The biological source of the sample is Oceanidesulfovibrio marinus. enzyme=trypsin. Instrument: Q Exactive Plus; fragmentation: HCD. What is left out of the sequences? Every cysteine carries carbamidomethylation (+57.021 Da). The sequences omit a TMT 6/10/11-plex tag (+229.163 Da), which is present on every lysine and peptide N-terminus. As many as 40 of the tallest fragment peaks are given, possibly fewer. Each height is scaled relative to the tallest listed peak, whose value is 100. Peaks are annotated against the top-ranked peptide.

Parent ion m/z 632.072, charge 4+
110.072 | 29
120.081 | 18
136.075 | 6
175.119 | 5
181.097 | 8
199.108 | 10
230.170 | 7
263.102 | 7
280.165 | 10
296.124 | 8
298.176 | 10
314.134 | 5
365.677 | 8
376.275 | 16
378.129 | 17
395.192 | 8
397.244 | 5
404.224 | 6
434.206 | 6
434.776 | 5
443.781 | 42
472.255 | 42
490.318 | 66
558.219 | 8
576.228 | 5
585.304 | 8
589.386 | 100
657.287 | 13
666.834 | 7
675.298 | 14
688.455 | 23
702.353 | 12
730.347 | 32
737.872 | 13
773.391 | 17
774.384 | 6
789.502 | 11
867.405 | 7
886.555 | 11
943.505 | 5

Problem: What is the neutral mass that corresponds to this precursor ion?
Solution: 2524.259 Da, found by subtracting 1.00728 from the m/z and multiplying the difference by 4.

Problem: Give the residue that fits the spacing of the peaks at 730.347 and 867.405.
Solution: They sit 137.058 apart, and that matches histidine (H) (residue mass 137.059).

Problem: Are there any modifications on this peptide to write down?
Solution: No modification to report.

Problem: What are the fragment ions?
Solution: y1+ +R at 175.119 | y3+ +TQ at 404.224 | y6+ +PND at 730.347 | y6++ at 365.677 | y7+ +H at 867.405 | y7++ at 434.206 | b6+ at 943.505 | b6++ at 472.255 | b8++ +PE at 585.304 | b9++ +Y at 666.834 | b10++ +A at 702.353 | b11++ +A at 737.872 | b12++ +A at 773.391 | imm(H) at 110.072 | imm(Y) at 136.075 | whole tag at 230.170

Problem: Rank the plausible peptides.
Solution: RLEEADPEYAAAIHPNDTQR
Conf.: 99%

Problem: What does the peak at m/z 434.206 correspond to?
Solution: The annotation at m/z 434.206 is y7++, which stands for the last 7 residues (HPNDTQR), charge 2+.

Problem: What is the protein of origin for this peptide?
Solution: tRNA dimethylallyltransferase (miaA, A0ABX6NAD7), residues 142 to 161.